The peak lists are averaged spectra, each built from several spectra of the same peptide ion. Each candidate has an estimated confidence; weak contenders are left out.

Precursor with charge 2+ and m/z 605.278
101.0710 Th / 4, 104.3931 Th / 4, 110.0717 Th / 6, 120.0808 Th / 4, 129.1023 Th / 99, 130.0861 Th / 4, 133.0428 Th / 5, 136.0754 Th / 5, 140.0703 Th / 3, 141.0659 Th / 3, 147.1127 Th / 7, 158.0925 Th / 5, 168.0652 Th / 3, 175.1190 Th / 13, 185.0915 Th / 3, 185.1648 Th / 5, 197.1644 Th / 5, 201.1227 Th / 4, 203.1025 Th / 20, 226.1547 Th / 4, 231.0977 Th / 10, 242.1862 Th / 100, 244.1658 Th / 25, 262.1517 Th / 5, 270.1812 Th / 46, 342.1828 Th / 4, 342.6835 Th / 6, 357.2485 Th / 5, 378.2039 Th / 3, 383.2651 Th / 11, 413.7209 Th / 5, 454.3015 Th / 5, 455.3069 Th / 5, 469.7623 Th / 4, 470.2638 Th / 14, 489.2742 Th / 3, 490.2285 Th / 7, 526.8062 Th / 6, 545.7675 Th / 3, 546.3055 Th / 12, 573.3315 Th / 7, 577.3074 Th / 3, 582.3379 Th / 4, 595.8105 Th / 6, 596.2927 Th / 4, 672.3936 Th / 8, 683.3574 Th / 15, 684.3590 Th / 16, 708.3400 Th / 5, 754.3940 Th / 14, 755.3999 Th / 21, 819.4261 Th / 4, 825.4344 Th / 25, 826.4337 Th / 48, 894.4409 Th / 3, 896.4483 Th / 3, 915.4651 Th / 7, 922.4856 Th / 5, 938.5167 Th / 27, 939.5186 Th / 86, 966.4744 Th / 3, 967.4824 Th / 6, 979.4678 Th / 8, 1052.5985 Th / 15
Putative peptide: TEC[+57.0215]M[+15.9949]VTDLPK
Conf.: fairly high, 90%
PTMs: carbamidomethylation on C3 and oxidation on M4; Molecular formula: C49H84N12O19S2; Protein: Chaperonin GroEL (groEL, P0A6F5); Position in protein: 517-526; Order not shown by the fragments: T1-E2, T6-D7
Peak labels: 129.1023: y1-H2O, 130.0861: y1-NH3, 133.0428: immonium C(cam), 147.1127: y1, 203.1025: a2, 226.1547: y2-H2O, 231.0977: b2, 244.1658: y2, 357.2485: y3, 490.2285: y8++, 573.3315: y5, 672.3936: y6, 819.4261: y7, 915.4651: y8-CH4SO, 979.4678: y8

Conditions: The sample was sourced from Escherichia coli. The technique used to fragment the peptides was HCD.